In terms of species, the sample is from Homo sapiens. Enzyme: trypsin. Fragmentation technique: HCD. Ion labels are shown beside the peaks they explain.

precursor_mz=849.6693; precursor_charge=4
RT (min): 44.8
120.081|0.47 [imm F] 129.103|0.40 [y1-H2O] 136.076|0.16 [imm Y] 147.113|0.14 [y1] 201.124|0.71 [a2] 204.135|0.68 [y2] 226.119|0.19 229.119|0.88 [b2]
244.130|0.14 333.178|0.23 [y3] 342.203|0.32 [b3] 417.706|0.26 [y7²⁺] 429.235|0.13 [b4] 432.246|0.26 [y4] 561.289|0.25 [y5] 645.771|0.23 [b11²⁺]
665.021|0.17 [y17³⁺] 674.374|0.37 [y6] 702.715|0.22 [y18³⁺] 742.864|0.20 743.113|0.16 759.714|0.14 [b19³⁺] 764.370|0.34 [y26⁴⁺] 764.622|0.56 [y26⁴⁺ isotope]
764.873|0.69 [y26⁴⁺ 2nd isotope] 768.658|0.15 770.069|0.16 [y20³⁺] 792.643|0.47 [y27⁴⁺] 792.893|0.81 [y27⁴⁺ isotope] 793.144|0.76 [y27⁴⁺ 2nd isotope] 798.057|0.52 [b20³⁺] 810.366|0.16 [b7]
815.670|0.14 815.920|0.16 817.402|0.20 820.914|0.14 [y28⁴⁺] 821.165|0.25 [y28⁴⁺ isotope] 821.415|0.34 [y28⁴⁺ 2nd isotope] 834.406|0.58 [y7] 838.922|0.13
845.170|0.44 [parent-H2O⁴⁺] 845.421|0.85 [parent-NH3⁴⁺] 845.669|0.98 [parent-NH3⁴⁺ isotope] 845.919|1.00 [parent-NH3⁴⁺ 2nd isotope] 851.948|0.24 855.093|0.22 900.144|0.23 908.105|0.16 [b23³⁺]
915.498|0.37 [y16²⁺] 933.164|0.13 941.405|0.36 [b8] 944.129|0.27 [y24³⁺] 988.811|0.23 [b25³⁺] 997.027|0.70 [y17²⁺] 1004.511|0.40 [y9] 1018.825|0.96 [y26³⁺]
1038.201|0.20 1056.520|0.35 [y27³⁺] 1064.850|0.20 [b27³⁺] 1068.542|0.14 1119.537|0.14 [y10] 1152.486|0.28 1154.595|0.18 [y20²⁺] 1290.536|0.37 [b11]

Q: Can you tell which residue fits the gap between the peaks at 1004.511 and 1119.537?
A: The interval measures 115.026 and matches aspartate (D), residue mass 115.027.

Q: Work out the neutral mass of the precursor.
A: It comes to 3394.648 Da, via (m/z − 1.00728) × 4.

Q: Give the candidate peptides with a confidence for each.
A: DLISHDEMFSDIYKIREIADGLC[Carbamidomethyl]LEVEGK
Posterior probability: 99%